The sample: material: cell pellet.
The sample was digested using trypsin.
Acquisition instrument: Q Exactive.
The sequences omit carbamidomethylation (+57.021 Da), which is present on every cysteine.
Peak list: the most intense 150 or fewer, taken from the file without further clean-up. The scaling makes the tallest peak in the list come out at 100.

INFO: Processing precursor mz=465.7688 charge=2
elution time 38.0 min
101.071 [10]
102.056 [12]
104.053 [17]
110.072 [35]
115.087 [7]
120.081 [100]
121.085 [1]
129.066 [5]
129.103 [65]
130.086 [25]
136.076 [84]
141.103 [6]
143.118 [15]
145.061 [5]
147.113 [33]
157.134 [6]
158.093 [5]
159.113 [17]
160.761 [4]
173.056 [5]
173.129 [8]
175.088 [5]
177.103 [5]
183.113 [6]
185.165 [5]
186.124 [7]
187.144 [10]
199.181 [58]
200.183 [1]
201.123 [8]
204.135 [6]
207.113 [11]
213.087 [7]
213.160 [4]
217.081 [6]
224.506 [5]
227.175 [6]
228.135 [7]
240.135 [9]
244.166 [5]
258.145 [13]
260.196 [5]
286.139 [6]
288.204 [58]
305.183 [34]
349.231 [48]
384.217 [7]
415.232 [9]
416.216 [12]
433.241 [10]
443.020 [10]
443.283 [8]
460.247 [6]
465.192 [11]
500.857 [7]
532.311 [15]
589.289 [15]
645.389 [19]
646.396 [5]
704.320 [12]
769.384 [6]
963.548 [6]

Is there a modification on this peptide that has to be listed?
No modifications to list.

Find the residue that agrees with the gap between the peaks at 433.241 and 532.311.
The gap amounts to 99.070; the matching residue is valine (V) at residue mass 99.068.

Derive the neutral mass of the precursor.
Taking the proton mass 1.00728 off the m/z and then multiplying by 2 gives 929.523 Da.

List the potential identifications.
EGVLVQTGK
Probability correct: 0.99

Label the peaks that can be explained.
- Imm-Q, 101.071
- a1, 102.056
- y1-H2O, 129.103
- y1-NH3, 130.086
- y1, 147.113
- y2-H2O, 186.124
- y2, 204.135
- a3, 258.145
- b3, 286.139
- y3, 305.183
- y4-H2O, 415.232
- y4-NH3, 416.216
- y4, 433.241
- y5, 532.311
- y6, 645.389
- y6 iso1, 646.396

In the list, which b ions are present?
b3.

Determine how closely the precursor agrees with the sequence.
Calculated m/z 465.7664 implies an error of +5.2 ppm.

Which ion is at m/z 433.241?
The signal at m/z 433.241 is annotated y4: the last 4 residues (QTGK), charge 1+.

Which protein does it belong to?
Methionyl-tRNA formyltransferase (fmt, A0AA87NPP2, Treponema medium), residues 278 to 286.